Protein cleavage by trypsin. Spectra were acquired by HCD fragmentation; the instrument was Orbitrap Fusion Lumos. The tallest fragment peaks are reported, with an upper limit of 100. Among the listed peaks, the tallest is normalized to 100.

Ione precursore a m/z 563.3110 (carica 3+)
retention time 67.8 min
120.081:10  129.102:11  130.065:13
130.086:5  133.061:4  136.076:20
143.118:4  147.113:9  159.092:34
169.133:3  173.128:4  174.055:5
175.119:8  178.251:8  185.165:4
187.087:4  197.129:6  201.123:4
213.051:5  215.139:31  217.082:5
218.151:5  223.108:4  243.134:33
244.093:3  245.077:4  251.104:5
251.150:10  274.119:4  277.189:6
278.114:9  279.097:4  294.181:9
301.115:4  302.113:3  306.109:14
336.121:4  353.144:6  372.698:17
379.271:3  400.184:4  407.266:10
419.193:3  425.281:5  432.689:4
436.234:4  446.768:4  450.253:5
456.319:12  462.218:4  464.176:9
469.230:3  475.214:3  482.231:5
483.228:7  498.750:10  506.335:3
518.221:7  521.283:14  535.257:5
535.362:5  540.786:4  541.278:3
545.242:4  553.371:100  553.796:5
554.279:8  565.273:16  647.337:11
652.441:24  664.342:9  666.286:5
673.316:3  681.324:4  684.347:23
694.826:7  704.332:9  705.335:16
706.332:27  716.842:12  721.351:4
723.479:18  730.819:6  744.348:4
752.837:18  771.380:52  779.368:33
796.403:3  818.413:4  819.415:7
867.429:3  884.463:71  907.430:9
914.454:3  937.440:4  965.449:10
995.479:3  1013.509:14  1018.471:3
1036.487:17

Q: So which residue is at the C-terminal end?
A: K = lysine.

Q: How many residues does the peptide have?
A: 15 residues.

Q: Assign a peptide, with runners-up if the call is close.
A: {"LHGQEVDWAVPPVIK": "almost certain"}

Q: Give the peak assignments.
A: 147.113 y1; 456.319 y4; 553.371 y5; 277.189 y5++; 652.441 y6; 723.479 y7; 251.150 b2; 436.234 b4; 565.273 b5; 664.342 b6; 779.368 b7; 965.449 b8; 483.228 b8++; 1036.487 b9; 129.102 y1-H2O; 130.086 y1-NH3; 446.768 y8-NH3++; 1018.471 b9-H2O; 294.181 int. VPP; 407.266 int. PPVI; 159.092 imm. W
Another precursor seems to contribute: LELSYAQFR (2+), giving 175.119 y1; 243.134 b2; 521.283 y4; 684.347 y5; 771.380 y6; 884.463 y7; 1013.509 y8